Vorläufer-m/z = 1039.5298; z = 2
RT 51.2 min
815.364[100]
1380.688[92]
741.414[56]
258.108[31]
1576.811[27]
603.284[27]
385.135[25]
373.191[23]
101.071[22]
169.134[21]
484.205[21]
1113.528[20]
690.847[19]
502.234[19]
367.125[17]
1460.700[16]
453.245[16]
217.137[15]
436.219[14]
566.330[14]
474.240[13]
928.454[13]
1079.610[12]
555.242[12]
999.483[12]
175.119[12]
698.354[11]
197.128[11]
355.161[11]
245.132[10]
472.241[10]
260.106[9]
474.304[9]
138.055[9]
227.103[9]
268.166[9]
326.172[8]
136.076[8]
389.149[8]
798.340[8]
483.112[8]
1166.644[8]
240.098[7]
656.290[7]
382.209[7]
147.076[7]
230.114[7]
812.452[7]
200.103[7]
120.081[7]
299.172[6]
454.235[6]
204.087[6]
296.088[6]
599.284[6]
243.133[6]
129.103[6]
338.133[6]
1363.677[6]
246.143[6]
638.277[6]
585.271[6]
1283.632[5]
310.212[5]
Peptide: LMQEPVPGINAIPDENNAR
ID confidence: strong
Mods: none
Elemental formula: C88H144N26O30S
Share of listed intensity explained: 67%
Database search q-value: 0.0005
Source protein: Ubiquitin-conjugating enzyme E2 N (ben, P35128)
Protein positions: 15-33
Species: Drosophila melanogaster
Observed mass: 2077.045 Da
Marked peaks: Imm-Q (101.071), internal-PV-CO (169.134), y1+ (175.119), internal-PV (197.128), a2+ (217.137), internal-EP (227.103), internal-QE-CO (230.114), internal-QE-H2O (240.098), b2+ (245.132), internal-QE (258.108), internal-MQ (260.106), internal-PGI (268.166), internal-INA (299.172), internal-EPV (326.172), internal-QEP (355.161), b3+ (373.191), internal-PGIN (382.209), internal-MQE (389.149), internal-PGINA (453.245), y4+ (474.240), b4+ (502.234), internal-PGINAI (566.330), y5-H2O+ (585.271), b5+ (599.284), y5+ (603.284), y13++ (690.847), b6+ (698.354), y7-NH3+ (798.340), y7+ (815.364), y8+ (928.454), y9+ (999.483), y10+ (1113.528), y12+ (1283.632), y13+ (1380.688), y15+ (1576.811)

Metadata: Derived from Drosophila melanogaster. Recorded for this sample: strain: w1118; material: ovary; genotype: wild type (control); time: 3-5 days old; treatment: Nxf3 immunoprecipitation; extract: anti-Nxf3 immunoprecipitate, on-bead trypsin digest. Enzymatic digestion was performed using trypsin. Instrument = Q Exactive HF; fragmentation = HCD.